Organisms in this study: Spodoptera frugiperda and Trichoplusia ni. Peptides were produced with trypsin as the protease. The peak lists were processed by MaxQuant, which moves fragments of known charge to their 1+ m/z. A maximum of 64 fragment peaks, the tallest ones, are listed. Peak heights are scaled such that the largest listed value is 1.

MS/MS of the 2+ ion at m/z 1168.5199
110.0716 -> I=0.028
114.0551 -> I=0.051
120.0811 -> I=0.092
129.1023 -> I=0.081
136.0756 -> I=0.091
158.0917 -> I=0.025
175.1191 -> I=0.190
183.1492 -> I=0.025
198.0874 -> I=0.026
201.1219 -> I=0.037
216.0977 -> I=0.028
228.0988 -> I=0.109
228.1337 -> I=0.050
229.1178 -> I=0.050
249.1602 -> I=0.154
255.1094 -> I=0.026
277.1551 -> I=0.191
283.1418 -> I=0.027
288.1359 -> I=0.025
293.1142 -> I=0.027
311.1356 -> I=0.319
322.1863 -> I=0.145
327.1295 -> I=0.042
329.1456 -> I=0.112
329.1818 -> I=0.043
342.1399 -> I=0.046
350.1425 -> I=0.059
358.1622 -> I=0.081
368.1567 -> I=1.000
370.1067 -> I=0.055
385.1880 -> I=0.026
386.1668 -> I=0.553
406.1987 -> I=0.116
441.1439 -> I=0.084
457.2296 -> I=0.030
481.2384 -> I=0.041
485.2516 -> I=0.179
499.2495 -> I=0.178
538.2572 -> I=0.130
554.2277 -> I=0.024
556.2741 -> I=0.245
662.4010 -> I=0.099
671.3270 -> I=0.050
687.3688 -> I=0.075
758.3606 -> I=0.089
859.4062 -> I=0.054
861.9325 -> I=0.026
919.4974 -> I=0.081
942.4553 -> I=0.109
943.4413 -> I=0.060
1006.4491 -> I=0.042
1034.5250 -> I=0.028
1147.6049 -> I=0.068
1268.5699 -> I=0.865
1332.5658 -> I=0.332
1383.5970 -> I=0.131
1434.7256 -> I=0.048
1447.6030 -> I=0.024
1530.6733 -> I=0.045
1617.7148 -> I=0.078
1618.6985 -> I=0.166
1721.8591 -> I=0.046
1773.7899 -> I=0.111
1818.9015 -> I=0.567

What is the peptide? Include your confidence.
[Acetyl]-ANTGIGVSFDPNDM[Oxidation]TSWYFR, almost certain

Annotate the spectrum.
114.06 b1, 120.08 imm. F, 136.08 imm. Y, 158.09 y1-NH3, 175.12 y1, 198.09 internal-NT-H2O, 216.10 internal-NT, 228.10 b2, 228.13 internal-GIG, 311.14 b3-H2O, 322.19 y2, 327.13 internal-DPN, 329.15 b3, 329.18 internal-TGIG, 368.16 b4-H2O, 386.17 b4, 481.24 b5-H2O, 485.25 y3, 499.25 b5, 538.26 b6-H2O, 556.27 b6, 671.33 y4, 758.36 y5, 859.41 y6, 1006.45 y7, 1268.57 y10-CH4SO, 1332.57 y10, 1383.60 y11-CH4SO, 1447.60 y11, 1530.67 y12-CH4SO, 1773.79 y15-CH4SO

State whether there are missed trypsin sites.
Missed cleavages: none.

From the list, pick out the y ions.
y1, y2, y3, y4, y5, y6, y7, y10 and y11.